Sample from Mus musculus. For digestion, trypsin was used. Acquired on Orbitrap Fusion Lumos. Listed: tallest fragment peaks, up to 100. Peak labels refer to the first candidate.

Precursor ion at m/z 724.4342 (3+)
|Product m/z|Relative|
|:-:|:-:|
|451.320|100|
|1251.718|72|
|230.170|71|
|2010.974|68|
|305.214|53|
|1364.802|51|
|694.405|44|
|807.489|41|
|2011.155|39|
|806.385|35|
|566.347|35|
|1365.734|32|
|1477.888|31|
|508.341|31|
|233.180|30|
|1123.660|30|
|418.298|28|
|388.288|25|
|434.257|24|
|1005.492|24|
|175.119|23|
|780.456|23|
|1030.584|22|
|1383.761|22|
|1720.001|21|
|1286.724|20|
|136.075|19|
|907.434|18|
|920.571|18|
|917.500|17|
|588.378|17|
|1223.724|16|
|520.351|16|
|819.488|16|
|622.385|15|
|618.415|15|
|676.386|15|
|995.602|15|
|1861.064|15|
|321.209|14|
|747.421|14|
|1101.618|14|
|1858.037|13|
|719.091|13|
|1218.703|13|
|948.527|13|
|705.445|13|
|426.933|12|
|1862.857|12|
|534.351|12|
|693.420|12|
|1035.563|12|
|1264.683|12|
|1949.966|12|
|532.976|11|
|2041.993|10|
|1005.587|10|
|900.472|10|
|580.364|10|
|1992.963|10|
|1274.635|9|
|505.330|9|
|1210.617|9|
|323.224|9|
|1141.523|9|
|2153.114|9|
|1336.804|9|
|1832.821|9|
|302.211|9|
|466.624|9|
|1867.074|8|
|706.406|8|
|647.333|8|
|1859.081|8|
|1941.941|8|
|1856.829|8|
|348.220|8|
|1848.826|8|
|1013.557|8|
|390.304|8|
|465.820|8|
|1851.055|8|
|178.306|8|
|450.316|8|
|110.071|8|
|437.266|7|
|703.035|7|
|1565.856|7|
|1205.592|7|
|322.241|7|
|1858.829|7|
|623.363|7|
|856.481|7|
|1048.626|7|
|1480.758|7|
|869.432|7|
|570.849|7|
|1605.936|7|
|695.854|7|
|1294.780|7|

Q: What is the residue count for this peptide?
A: Peptide length = 10 residues.

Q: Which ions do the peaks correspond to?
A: 451.320 (y(1) +K[TMTpro]) | 566.347 (y(2) +D) | 694.405 (y(3) +Q) | 807.489 (y(4) +L) | 920.571 (y(5) +L) | 1048.626 (y(6) +Q) | 434.257 (b(1) +[TMTpro]-E) | 995.602 (b(3) +K[TMTpro]E) | 1123.660 (b(4) +Q) | 1251.718 (b(5) +Q) | 1364.802 (b(6) +L) | 1477.888 (b(7) +L) | 1605.936 (b(8) +Q) | 1223.724 (a(5)) | 1336.804 (a(6)) | 305.214 (intact tag)

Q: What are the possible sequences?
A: [TMTpro]-EK[TMTpro]EQQLLQDK[TMTpro]
Probability correct: 99%